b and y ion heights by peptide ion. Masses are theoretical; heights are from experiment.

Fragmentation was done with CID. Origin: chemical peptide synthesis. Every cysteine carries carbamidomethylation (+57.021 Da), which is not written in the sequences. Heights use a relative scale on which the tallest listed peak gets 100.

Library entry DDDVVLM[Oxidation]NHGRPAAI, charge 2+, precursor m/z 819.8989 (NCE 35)
754.352; 100 b14++
584.352; 80 y6
704.872; 60 y13++
1268.569; 49 b11
835.453; 46 y8
647.358; 43 y12++
762.385; 42 y14++
718.833; 39 b13++
1095.573; 38 y10
721.410; 36 y7
982.489; 28 y9
918.387; 28 b8
597.824; 28 y11++
371.229; 26 y4
548.290; 24 y10++
445.157; 24 b4
544.225; 23 b5
346.088; 23 b3
1055.446; 21 b9
1194.641; 19 y11
527.330; 16 y5
1112.468; 10 b10
657.309; 9 b6
634.788; 7 b11++
683.314; 5 b12++
528.227; 5 b9++
804.344; 5 b7
418.230; 1 y8++
491.748; 1 y9++
1293.710; 1 y12
1408.737; 1 y13

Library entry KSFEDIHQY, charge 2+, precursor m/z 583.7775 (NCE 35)
493.241; 100 b8++
857.415; 71 b7
607.272; 50 b5
560.283; 47 y4
1038.453; 35 y8
447.199; 17 y3
310.140; 15 y2
720.356; 13 b6
951.421; 12 y7
675.310; 10 y5
429.211; 9 b7++
804.352; 5 y6
492.245; 5 b4
216.134; 2 b2
182.081; 2 y1
363.203; 1 b3
476.214; 1 y7++
985.474; 1 b8
360.682; 1 b6++
338.158; 1 y5++
304.140; 1 b5++

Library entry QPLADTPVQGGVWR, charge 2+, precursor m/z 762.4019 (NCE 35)
898.489; 100 y8
574.310; 38 y5
999.537; 33 y9
702.368; 31 y6
1114.564; 24 y10
361.198; 17 y2
649.846; 12 y12++
593.304; 9 y11++
517.288; 9 y4
1185.601; 8 y11
698.373; 6 y13++
401.222; 5 y7++
500.272; 4 y9++
801.437; 4 y7
626.314; 3 b6
460.267; 3 y3
1349.685; 3 b13
1298.685; 3 y12
410.240; 3 b4
339.203; 2 b3
525.267; 2 b5
1163.605; 1 b12
822.436; 1 b8
1007.516; 1 b10
950.494; 1 b9
226.119; 1 b2
1064.537; 1 b11
1395.738; 1 y13
723.367; 1 b7

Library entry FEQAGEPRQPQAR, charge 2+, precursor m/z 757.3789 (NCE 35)
426.744; 100 y7++
619.323; 88 y11++
852.480; 30 y7
471.267; 24 y4
599.326; 16 y5
915.432; 13 b8
1339.639; 13 b12
1043.490; 11 b9
662.278; 10 b6
405.177; 9 b3
277.118; 6 b2
555.294; 6 y10++
1268.602; 4 b11
519.776; 3 y9++
476.214; 3 b4
670.323; 3 b12++
533.235; 2 b5
1109.581; 2 y10
1038.544; 1 y9
246.156; 1 y2
1237.640; 1 y11
458.220; 1 b8++
374.215; 1 y3
491.265; 1 y8++
1366.682; 1 y12
378.217; 1 y6++
1140.543; 1 b10
522.249; 1 b9++
981.522; 1 y8
759.331; 1 b7

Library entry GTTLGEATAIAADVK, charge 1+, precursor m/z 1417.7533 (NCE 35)
859.488; 100 y9
915.478; 89 b10
1172.579; 85 b13
616.366; 67 y6
1045.552; 65 y11
788.451; 61 y8
1271.648; 57 b14
687.404; 55 y7
986.515; 52 b11
1158.636; 49 y12
503.282; 47 y5
802.394; 40 b9
1259.684; 38 y13
1057.552; 36 b12
630.309; 26 b7
731.357; 18 b8
988.531; 18 y10
1360.732; 7 y14
432.245; 6 y4
559.272; 5 b6
430.230; 4 b5

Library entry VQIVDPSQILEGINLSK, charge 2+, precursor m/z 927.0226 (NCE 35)
1298.731; 100 y12
1413.758; 72 y13
1512.827; 31 y14
813.459; 27 y15++
873.504; 22 y8
631.377; 20 y6
1392.773; 19 b13
461.272; 19 y4
555.314; 18 b5
1625.911; 17 y15
341.218; 17 b3
760.420; 16 y7
1222.668; 12 b11
980.541; 12 b9
986.588; 11 y9
440.287; 11 b4
1093.625; 10 b10
649.869; 6 y12++
867.457; 6 b8
1619.900; 4 b15
707.383; 4 y13++
1201.679; 4 y11
1114.647; 4 y10
877.488; 3 y16++
1279.689; 3 b12
574.356; 2 y5
1506.816; 2 b14
739.398; 2 b7
347.229; 2 y3
1706.932; 2 b16
756.917; 1 y14++
652.366; 1 b6
557.827; 1 y10++
601.343; 1 y11++
437.256; 1 y8++

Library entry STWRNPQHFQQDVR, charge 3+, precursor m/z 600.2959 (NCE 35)
763.350; 100 b12++
274.187; 36 y2
645.310; 6 b5
645.331; 6 y5
504.244; 5 b8++
792.400; 5 y6
577.778; 5 b9++
577.789; 5 y9++
870.422; 5 b7
641.807; 4 b10++
465.233; 4 y7++
805.900; 3 y12++
929.459; 3 y7
1007.481; 2 b8
517.273; 2 y4
705.837; 2 b11++
531.267; 1 b4
812.884; 1 b13++
175.119; 1 y1
634.810; 1 y10++
1154.549; 1 b9
1154.570; 1 y9
371.685; 1 b6++
712.861; 1 y11++
529.262; 1 y8++
396.704; 1 y6++
742.363; 1 b6
856.424; 1 y13++
189.087; 1 b2
323.159; 1 b5++
323.169; 1 y5++
389.214; 1 y3
259.140; 1 y4++
266.137; 1 b4++
195.111; 1 y3++
1057.517; 1 y8
1282.608; 1 b10
375.166; 1 b3

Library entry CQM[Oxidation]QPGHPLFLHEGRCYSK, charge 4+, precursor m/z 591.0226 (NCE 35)
753.880; 100 y12++
575.277; 55 y9++
691.665; 43 y17+++
502.922; 26 y12+++
599.967; 25 y15+++
899.446; 22 y15++
428.165; 18 b7++
385.684; 15 y6++
564.190; 13 b4
648.811; 12 y10++
548.609; 12 y13+++
952.376; 10 b8
705.353; 9 y11++
533.234; 9 b9++
518.735; 7 y8++
476.692; 7 b8++
436.132; 7 b3
557.239; 7 y4
289.096; 6 b2
531.243; 5 b13+++
822.409; 5 y13++
770.361; 5 y6
663.310; 5 b11++
550.250; 5 b14+++
718.265; 5 b6
488.229; 5 b12+++
738.992; 5 b18+++
567.616; 4 y14+++
450.206; 4 y7++
855.324; 4 b7
642.653; 3 y16+++
397.208; 3 y3
606.768; 3 b10++
734.351; 3 y18+++
850.920; 3 y14++
655.627; 2 b16+++
470.571; 2 y11+++
1036.463; 2 y8
199.108; 2 y3++
357.174; 2 y5++
234.145; 2 y2
300.473; 2 y7+++
661.243; 2 b5
602.284; 1 b15+++
713.340; 1 y5
982.937; 1 b16++
963.476; 1 y16++
346.159; 1 y8+++
824.872; 1 b14++
257.459; 1 y6+++
1064.469; 1 b17++
279.123; 1 y4++
1065.460; 1 b9

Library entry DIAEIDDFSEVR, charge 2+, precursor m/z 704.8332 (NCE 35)
867.384; 100 y7
980.468; 71 y8
590.778; 47 y10++
429.198; 39 b4
1180.548; 32 y10
1109.511; 28 y9
542.282; 28 b5
490.262; 26 y4
490.738; 26 y8++
752.357; 19 y6
919.404; 17 b8
637.330; 16 y5
1234.547; 16 b11
300.155; 16 b3
403.230; 12 y3
1006.436; 10 b9
229.118; 9 b2
274.187; 8 y2
657.309; 8 b6
1135.479; 8 b10
772.336; 6 b7
555.259; 2 y9++
647.320; 2 y11++
376.682; 1 y6++
434.196; 1 y7++
1293.632; 1 y11